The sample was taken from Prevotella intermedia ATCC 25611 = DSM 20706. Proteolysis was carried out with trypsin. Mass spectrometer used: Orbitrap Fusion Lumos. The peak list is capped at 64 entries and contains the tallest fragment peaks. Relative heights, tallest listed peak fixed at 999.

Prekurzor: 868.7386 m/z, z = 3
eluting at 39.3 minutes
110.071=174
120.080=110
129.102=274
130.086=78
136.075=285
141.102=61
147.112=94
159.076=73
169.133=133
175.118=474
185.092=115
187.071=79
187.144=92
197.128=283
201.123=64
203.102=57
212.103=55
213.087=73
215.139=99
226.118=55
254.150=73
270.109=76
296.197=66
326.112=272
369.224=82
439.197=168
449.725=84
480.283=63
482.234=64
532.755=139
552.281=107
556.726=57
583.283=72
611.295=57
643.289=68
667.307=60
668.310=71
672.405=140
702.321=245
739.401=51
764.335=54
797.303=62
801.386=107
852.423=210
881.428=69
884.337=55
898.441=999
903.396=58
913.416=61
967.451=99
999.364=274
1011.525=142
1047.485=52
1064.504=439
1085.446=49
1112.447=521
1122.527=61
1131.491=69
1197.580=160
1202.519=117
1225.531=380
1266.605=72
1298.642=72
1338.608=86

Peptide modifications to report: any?
Modified: yes (trioxidation on C22).

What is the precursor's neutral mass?
Evaluating 3 × (m/z − 1.00728) gives 2603.194 Da.

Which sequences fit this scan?
ASEENEHSDIIITTPDGKDILC[Trioxidation]R
Posterior probability: 90%
Competing matches: none found

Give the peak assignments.
110.071	H immonium
159.076	b2
175.118	y1
185.092	int(PD-CO)
187.144	int(IT-CO)
197.128	int(IT-H2O)
203.102	int(TT)
213.087	int(PD)
215.139	int(IT)
270.109	b3-H2O
326.112	y2
439.197	y3
532.755	y9^2+
552.281	y4
556.726	b10^2+
583.283	y10^2+
667.307	y5
797.303	b7
852.423	y7
884.337	b8
967.451	y8
999.364	b9
1047.485	y9-NH3
1064.504	y9
1112.447	b10
1225.531	b11
1266.605	y11
1338.608	b12